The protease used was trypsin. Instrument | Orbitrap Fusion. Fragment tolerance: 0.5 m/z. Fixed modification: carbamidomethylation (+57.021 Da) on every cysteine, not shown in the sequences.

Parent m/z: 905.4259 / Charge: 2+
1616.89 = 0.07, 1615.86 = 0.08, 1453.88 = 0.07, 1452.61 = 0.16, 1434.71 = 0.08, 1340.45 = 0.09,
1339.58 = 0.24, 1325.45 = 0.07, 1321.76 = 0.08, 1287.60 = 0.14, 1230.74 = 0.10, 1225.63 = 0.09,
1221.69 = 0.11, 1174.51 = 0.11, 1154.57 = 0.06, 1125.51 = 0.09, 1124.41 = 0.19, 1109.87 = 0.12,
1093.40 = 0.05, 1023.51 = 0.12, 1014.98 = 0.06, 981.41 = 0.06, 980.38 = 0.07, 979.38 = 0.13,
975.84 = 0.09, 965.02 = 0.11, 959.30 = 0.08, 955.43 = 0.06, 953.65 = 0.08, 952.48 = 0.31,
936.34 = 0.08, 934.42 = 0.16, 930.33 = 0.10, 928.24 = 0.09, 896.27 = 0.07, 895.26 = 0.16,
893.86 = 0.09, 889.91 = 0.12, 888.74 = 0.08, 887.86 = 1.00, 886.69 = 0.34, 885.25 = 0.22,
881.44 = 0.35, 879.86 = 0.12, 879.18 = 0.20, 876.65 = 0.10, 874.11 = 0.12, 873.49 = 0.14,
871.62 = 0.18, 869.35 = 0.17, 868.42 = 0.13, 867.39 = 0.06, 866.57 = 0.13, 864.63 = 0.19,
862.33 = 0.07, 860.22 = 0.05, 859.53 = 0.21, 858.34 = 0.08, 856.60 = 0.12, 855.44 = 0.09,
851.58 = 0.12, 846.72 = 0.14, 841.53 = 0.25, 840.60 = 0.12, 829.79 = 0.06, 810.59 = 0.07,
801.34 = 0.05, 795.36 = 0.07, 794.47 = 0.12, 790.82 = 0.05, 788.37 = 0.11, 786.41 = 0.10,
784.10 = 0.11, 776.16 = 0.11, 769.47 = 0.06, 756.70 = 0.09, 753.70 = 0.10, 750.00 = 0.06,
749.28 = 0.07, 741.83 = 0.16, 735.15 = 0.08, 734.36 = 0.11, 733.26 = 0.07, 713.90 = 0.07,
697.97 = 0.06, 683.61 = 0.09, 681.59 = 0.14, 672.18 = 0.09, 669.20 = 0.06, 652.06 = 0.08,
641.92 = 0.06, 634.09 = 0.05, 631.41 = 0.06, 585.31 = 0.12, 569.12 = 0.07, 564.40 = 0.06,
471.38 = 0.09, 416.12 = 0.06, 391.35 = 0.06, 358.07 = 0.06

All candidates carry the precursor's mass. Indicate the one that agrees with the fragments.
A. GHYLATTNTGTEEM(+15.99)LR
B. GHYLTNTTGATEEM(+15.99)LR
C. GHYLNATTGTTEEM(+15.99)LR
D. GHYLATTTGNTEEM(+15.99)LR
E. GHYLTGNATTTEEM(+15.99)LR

(C)
The matched b and y ions number 12 for A, 11 for B, 14 for C, 9 for D and 9 for E.

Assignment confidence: secure, 99%
Fragment ions:
952.48,y8
1339.58,y12
895.26,y7
934.42,y8-H2O
1452.61,y13
585.31,b5
794.47,y6
471.38,b4
1340.45,y12 13C
1225.63,y11
953.65,y8 13C
858.34,b8
1434.71,y13-H2O
1615.86,y14
896.27,y7 13C
795.36,y6 13C
1616.89,y14 13C
358.07,b3
1154.57,y10
564.40,y4